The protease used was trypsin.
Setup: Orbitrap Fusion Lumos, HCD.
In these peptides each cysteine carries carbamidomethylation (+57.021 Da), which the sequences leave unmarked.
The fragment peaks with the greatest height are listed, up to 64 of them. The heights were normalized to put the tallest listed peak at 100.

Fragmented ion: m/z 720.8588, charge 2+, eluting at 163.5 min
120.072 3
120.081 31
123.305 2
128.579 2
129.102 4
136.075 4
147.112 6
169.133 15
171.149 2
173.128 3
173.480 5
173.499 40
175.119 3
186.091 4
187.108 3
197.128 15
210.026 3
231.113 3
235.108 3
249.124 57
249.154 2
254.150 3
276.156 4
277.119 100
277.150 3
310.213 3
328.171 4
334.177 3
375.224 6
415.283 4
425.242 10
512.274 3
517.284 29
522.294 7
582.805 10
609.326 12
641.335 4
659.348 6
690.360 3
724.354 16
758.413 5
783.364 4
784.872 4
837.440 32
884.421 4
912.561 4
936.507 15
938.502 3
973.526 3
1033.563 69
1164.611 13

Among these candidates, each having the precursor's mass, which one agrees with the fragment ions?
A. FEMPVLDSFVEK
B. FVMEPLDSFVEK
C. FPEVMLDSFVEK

A (FEMPVLDSFVEK).

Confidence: 99%
Fragment ions: imm F = 120.08, y1-H2O = 129.10, y1 = 147.11, int(PV-CO) = 169.13, int(PV) = 197.13, int(SF) = 235.11, a2 = 249.12, y2 = 276.16, b2 = 277.12, int(PVL) = 310.21, int(MPV) = 328.17, int(SFV) = 334.18, y3 = 375.22, int(PVLD) = 425.24, int(PVLDS) = 512.27, y9 2+ = 517.28, y4 = 522.29, y10 2+ = 582.81, y5 = 609.33, y6 = 724.35, y7 = 837.44, y8 = 936.51, y9 = 1033.56, y10 = 1164.61